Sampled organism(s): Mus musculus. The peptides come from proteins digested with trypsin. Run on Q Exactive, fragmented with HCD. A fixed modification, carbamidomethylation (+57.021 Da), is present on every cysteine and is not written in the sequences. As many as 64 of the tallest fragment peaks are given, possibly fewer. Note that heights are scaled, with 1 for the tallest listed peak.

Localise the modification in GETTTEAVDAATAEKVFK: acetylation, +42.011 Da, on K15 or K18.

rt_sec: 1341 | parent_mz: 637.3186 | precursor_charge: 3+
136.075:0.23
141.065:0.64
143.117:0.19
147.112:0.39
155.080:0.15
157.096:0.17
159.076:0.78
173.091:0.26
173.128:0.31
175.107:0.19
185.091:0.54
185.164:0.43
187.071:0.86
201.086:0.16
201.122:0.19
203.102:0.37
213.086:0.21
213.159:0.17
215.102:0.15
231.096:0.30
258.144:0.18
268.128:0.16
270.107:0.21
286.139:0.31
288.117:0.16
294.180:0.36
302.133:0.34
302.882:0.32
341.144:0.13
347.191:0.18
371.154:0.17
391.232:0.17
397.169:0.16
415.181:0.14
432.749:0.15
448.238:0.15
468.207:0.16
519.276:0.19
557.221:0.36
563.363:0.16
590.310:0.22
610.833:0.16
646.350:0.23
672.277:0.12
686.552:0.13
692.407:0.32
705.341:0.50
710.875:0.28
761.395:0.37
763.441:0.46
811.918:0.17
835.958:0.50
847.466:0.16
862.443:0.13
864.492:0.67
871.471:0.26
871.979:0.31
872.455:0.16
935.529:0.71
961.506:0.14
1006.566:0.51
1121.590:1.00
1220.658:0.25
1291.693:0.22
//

The site that agrees with y1 at 147.112 and y2 at 294.180 is K15 and not K18. Modification site K15, peptide GETTTEAVDAATAEK(+42.01)VFK.

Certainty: confident
Annotation:
mz,ion
147.112,y1
294.180,y2
563.363,y4
692.407,y5
763.441,y6
864.492,y7
432.749,y7^2+
935.529,y8
1006.566,y9
1121.590,y10
1220.658,y11
610.833,y11^2+
1291.693,y12
646.350,y12^2+
710.875,y13^2+
761.395,y14^2+
811.918,y15^2+
862.443,y16^2+
187.071,b2
288.117,b3
847.466,y7-NH3
270.107,b3-H2O
371.154,b4-H2O
672.277,b7-H2O
159.076,a2
155.080,AT-H2O internal
173.091,AT internal
175.107,TT-CO internal
185.091,TT-H2O internal
201.086,EA internal
203.102,TT internal
215.102,VD internal
286.139,AVD internal
415.181,EAVD internal
143.117,immonium K(ac)